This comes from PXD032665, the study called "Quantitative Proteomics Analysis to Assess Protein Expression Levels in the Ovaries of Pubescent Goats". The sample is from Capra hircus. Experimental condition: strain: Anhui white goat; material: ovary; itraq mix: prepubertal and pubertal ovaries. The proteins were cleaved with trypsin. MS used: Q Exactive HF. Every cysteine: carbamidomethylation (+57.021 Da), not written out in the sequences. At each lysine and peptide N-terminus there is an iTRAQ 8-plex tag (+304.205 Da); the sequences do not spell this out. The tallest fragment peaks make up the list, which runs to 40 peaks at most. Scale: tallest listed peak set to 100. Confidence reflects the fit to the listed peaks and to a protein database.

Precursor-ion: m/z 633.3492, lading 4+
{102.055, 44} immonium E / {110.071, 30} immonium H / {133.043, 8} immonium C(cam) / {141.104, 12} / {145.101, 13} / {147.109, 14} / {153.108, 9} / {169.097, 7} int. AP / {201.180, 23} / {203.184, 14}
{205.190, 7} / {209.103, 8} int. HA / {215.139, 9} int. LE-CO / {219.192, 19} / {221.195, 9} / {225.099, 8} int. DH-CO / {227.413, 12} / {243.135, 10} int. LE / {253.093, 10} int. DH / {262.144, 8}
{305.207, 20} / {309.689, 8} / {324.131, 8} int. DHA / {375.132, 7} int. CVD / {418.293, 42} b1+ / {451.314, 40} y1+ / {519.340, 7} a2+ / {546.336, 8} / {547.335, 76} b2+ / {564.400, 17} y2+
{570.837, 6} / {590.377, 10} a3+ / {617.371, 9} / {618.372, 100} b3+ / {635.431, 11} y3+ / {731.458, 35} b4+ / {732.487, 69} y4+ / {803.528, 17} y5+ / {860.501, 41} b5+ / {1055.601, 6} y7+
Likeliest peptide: LEALELNECVDHAPALK
Estimated probability: 0.99
Alternatives: none in contention
Formula: C97[13C]14H184N28[15N]2O34S; Theoretical neutral mass: 2529.3722 Da; Precursor mass error: -1.8 ppm; Share of listed intensity explained: 76%; Bonds covered: 11 of 16; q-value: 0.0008; Protein: Glutathione S-transferase omega (LOC102190016, A0A452E5X4); Protein positions: 184-200; Species: Capra hircus